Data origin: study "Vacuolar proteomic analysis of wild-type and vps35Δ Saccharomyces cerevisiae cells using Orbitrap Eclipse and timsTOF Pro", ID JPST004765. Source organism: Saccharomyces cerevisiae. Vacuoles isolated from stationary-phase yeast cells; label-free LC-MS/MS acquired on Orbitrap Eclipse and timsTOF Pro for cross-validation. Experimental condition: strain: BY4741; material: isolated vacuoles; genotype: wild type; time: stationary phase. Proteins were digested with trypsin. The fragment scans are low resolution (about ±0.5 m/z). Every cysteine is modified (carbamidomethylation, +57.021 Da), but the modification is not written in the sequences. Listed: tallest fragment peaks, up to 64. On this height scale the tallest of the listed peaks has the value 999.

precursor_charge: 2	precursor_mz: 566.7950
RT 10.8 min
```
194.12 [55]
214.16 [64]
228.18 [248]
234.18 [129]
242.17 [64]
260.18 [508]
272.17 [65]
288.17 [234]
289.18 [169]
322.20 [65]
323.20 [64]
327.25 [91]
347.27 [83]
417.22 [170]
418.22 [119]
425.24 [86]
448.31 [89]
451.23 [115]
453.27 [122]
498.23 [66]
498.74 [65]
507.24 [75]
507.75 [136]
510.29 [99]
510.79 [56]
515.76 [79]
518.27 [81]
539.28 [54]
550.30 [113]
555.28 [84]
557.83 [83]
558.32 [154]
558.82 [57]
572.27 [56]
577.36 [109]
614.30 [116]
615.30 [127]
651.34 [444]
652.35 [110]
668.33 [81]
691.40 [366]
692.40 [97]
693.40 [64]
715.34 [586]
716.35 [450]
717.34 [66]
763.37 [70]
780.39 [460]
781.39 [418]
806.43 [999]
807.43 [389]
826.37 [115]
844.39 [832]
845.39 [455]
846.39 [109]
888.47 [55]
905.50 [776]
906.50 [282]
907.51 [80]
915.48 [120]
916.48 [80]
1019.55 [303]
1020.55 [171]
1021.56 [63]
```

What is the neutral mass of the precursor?
1131.575 Da, which is the difference m/z − 1.00728 multiplied by 2.

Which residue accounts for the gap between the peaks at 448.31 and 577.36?
Observed 129.05, residue mass 129.04, matched to glutamate (E).

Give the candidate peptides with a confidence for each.
LNVDNETLSK - 0.99

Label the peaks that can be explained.
ion	m/z
y2 +SK	234.18
y3 +L	347.27
y4 +T	448.31
y5 +E	577.36
y6 +N	691.40
y7 +D	806.43
y8 +V	905.50
y8 2+	453.27
y9 +N	1019.55
y9 2+	510.29
b2 +LN	228.18
b3 +V	327.25
y8-NH3	888.47
b4-NH3	425.24
b5-NH3	539.28
b6-NH3	668.33
p-H2O 2+	557.83
y6 isotope	692.40
y7 isotope	807.43
y8 isotope	906.50
y9 isotope	1020.55